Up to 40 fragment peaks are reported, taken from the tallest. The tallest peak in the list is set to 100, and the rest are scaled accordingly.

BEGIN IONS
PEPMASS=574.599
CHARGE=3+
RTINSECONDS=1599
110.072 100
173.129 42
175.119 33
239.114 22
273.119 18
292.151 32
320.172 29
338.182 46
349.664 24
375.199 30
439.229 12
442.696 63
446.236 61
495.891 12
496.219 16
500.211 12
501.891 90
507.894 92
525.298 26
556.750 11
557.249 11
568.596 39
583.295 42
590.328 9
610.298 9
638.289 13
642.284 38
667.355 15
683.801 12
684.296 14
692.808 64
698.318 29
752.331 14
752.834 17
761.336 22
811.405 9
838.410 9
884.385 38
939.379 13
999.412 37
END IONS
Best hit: SLHTGNLDGEDHAAER
Conf.: 99%
Modified residues: none | Monoisotopic mass: 1720.7765 Da | Bond coverage: 11 of 15 | Protein's organism: Homo sapiens | Residues the ladder does not order: S1-L2, G5-N6, G9-E10, A14-E15
Marked peaks: 110.07 H immonium; 173.13 a2; 175.12 y1; 239.11 internal-HT; 273.12 internal-TGN; 292.15 y5 2+; 320.17 b3-H2O; 338.18 b3; 349.66 y6 2+; 375.20 y3; 439.23 b4; 442.70 y8 2+; 446.24 y4; 500.21 y9 2+; 507.89 y14 3+; 556.75 y10 2+; 557.25 y10 2+ M+1; 568.60 parent-H2O 3+; 583.30 y5; 610.30 b6; 642.28 y12 2+; 683.80 y13-H2O 2+; 684.30 y13-NH3 2+; 692.81 y13 2+; 698.32 y6; 752.33 y14-H2O 2+; 752.83 y14-H2O 2+ M+1; 761.34 y14 2+; 838.41 b8; 884.39 y8; 999.41 y9

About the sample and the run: This sample is of Homo sapiens origin. Fragmentation method: HCD.